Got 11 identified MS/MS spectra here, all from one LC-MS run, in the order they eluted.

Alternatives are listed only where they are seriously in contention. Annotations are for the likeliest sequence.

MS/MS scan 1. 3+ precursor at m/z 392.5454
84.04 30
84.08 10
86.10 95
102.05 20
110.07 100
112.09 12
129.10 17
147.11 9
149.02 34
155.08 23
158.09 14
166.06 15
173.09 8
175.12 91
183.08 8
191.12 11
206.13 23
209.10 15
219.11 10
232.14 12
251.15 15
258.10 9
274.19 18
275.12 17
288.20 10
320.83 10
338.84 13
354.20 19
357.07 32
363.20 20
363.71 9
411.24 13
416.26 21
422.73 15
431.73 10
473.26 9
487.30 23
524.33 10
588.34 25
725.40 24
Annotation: 84.04 [imm(E-H2O)] | 86.10 [imm(L/I)] | 102.05 [a1] | 110.07 [imm(H)] | 112.09 [imm(R-NH3)] | 158.09 [y1-NH3] | 173.09 [a2] | 175.12 [y1] | 183.08 [b2-H2O] | 251.15 [internal IH] | 275.12 [internal HH] | 288.20 [y2] | 354.20 [y6-H2O²⁺] | 363.20 [y6²⁺] | 416.26 [y3] | 422.73 [y7-H2O²⁺] | 431.73 [y7²⁺] | 487.30 [y4] | 588.34 [y5] | 725.40 [y6]
Leading candidate: EAIHHTAQIR (prob. 99%)
Observed mass: 1174.614 Da

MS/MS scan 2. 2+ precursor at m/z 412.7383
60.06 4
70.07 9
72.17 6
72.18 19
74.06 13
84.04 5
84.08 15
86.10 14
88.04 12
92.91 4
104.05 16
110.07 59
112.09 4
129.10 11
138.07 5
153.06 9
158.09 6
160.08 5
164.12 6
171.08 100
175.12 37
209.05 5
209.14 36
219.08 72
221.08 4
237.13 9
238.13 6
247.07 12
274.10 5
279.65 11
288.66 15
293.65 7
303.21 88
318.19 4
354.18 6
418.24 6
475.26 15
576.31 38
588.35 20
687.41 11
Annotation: 86.10 [imm(L/I)] | 110.07 [imm(H)] | 112.09 [imm(R-NH3)] | 158.09 [y1-NH3] | 175.12 [y1] | 209.14 [a2] | 237.13 [b2] | 318.19 [b3-H2O] | 588.35 [y5] | 687.41 [y6]
Leading candidate: HVVNSLR (prob. 95%)
Observed mass: 823.462 Da

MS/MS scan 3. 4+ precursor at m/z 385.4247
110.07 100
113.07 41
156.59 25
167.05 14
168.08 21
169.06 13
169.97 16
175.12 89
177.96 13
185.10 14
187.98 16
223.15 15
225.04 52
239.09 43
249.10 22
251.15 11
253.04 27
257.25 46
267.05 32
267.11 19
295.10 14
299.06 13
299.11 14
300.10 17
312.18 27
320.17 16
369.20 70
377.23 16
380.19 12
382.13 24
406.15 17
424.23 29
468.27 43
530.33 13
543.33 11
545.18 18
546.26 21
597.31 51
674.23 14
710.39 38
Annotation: 110.07 [imm(H)] | 156.59 [y2²⁺] | 168.08 [b2-H2O] | 169.06 [b2-NH3] | 175.12 [y1] | 185.10 [y3²⁺] | 223.15 [internal HI-CO] | 249.10 [internal EH-H2O] | 251.15 [internal HI] | 267.11 [internal EH] | 299.11 [b3-H2O] | 300.10 [b3-NH3] | 312.18 [y2] | 369.20 [y3] | 380.19 [internal EHI] | 382.13 [internal DEH] | 406.15 [b7-H2O²⁺] | 424.23 [y7²⁺] | 468.27 [y4] | 545.18 [b5-H2O] | 546.26 [y9²⁺] | 597.31 [y5] | 674.23 [b6-H2O] | 710.39 [y6]
Leading candidate: QGMMDEHIEVGHR (prob. 99%)
Observed mass: 1537.670 Da

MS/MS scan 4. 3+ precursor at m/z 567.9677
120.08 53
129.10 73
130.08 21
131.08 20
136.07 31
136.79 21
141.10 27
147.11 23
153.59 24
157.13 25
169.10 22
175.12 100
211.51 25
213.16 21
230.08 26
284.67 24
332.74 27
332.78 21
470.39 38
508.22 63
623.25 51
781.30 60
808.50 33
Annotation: 175.12 [y1] | 508.22 [y4] | 623.25 [y5] | 781.30 [y7] | 808.50 [b7]
Leading candidate: LKRPALELSADSMDR (prob. 90%)
Observed mass: 1700.881 Da

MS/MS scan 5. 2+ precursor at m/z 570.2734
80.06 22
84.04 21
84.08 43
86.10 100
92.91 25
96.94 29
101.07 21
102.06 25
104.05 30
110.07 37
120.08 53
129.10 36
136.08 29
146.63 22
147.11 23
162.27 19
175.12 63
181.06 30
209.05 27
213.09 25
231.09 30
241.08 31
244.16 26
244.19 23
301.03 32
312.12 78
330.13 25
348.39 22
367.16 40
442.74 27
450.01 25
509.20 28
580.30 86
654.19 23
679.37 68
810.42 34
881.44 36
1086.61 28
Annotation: 84.04 [imm(E-H2O)] | 86.10 [imm(L/I)] | 102.06 [a1] | 104.05 [imm(M)] | 136.08 [imm(Y)] | 175.12 [y1] | 231.09 [a2] | 241.08 [b2-H2O] | 312.12 [b3-H2O] | 330.13 [b3] | 580.30 [y4] | 679.37 [y5] | 810.42 [y6] | 881.44 [y7]
Leading candidate: EEAMVEIYR (prob. 99%)
Observed mass: 1138.532 Da

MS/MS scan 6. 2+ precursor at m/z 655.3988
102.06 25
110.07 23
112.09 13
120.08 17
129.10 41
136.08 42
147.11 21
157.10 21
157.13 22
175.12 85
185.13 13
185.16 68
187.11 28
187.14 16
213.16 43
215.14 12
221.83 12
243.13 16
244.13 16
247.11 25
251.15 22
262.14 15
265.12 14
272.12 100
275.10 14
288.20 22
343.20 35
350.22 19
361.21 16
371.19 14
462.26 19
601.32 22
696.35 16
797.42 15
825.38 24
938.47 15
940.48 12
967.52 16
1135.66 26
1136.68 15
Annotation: 112.09 [imm(R-NH3)] | 175.12 [y1] | 185.16 [a2] | 213.16 [b2] | 601.32 [y5] | 797.42 [y7-NH3] | 967.52 [y9-NH3] | 1135.66 [b11]
Leading candidate: LVLGIGRPLTDR (prob. 90%)
Observed mass: 1308.783 Da
Apparently also in the isolation window: VGDVIEAYTVDK (2+, m/z 654.83): 147.11 [y1] | 157.10 [b2] | 272.12 [b3] | 361.21 [y3] | 371.19 [b4] | 462.26 [y4] | 696.35 [y6]

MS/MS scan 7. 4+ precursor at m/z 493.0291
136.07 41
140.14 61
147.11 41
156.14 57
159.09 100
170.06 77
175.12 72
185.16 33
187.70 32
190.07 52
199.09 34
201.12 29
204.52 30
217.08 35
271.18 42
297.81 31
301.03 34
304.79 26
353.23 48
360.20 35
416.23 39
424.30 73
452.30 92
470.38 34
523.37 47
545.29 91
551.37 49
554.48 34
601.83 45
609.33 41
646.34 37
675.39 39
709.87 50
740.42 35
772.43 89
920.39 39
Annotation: 136.07 [imm(Y)] | 175.12 [y1] | 271.18 [y4²⁺] | 353.23 [b3] | 424.30 [a4] | 452.30 [b4] | 523.37 [a5] | 545.29 [y9²⁺] | 551.37 [b5] | 601.83 [y10²⁺] | 709.87 [y12²⁺]
Leading candidate: RPVVVTDLAQYADRPIR (prob. 90%)
Observed mass: 1968.087 Da

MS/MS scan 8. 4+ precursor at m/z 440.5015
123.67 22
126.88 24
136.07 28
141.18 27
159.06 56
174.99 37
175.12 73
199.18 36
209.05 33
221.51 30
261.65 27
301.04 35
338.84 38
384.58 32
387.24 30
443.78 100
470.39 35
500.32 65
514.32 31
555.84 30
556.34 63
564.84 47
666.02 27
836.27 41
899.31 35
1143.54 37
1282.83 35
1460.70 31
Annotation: 175.12 [y1] | 387.24 [y6²⁺] | 443.78 [y7²⁺] | 500.32 [y8²⁺] | 514.32 [y4-NH3] | 555.84 [y9-H2O²⁺] | 564.84 [y9²⁺]
Leading candidate: M[Oxidation]KLNGAEILLESLRR (prob. 90%)
Observed mass: 1757.977 Da

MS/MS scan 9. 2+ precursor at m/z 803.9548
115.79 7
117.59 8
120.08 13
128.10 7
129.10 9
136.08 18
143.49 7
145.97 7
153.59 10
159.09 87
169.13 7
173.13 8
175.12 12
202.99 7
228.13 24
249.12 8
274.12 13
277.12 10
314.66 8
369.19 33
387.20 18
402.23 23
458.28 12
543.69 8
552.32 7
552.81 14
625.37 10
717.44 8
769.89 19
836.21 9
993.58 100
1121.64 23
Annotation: 159.09 [imm(W)] | 173.13 [a2] | 175.12 [y1] | 228.13 [internal VQ] | 274.12 [internal SW] | 369.19 [b3-H2O] | 387.20 [b3] | 552.32 [y10-H2O²⁺] | 552.81 [y10-NH3²⁺] | 625.37 [y5] | 993.58 [y9] | 1121.64 [y10]
Leading candidate: LSWVQPASIHLTVR (prob. 90%)
Observed mass: 1605.895 Da

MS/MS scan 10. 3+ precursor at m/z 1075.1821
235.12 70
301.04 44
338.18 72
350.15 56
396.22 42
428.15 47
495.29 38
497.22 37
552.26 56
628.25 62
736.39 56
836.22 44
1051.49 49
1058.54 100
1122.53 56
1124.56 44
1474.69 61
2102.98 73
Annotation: 235.12 [b2] | 338.18 [y2] | 350.15 [b3] | 396.22 [internal PGLAG] | 497.22 [b4] | 628.25 [b5] | 736.39 [y6] | 1051.49 [y20²⁺] | 1058.54 [y9] | 1122.53 [b11] | 1474.69 [y13]
Leading candidate: PHDFMPGLAGVPAATSSISDVDGQHGVLEYR (prob. 90%)
Observed mass: 3222.524 Da

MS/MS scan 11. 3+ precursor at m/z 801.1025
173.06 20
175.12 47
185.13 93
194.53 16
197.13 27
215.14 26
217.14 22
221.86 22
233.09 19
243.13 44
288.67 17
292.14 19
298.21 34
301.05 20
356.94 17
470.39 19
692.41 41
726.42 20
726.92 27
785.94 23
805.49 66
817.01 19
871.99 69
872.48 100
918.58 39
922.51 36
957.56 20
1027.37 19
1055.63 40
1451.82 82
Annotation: 175.12 [y1] | 185.13 [b2] | 215.14 [internal LE-CO] | 233.09 [internal MT] | 243.13 [internal LE] | 292.14 [internal PGH] | 298.21 [b3] | 692.41 [y6] | 726.42 [y13²⁺] | 726.92 [y13²⁺ 13C] | 785.94 [y14-H2O²⁺] | 805.49 [y7] | 871.99 [y16²⁺] | 872.48 [y16²⁺ 13C] | 918.58 [y8] | 922.51 [y17²⁺] | 1055.63 [y9] | 1451.82 [y13]
Leading candidate: LALEMTPGHPDALHLLGLLAYR (prob. 90%)
Observed mass: 2400.286 Da

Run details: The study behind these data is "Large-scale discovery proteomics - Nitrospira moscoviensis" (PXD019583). Biological source: Nitrospira moscoviensis. Deep discovery proteomics of the nitrite-oxidizing bacterium Nitrospira moscoviensis grown on nitrite in a membrane bioreactor, to confirm expression of a genome-scale metabolic model. A soluble/whole-cell protein digest was split into 8 high pH reversed-phase fractions, and a membrane protein fraction was digested with five protease schemes; each was injected in duplicate. Recorded for this sample: run type: fraction series; strain: M-1; genome: NZ_CP011801.1; material: cells; medium: NOB mineral salts medium with nitrite; setting: membrane bioreactor, steady state; extract: soluble protein fraction, high pH reversed-phase fractionated; fraction: high pH fraction 8. The protease here was trypsin. Run on Q Exactive.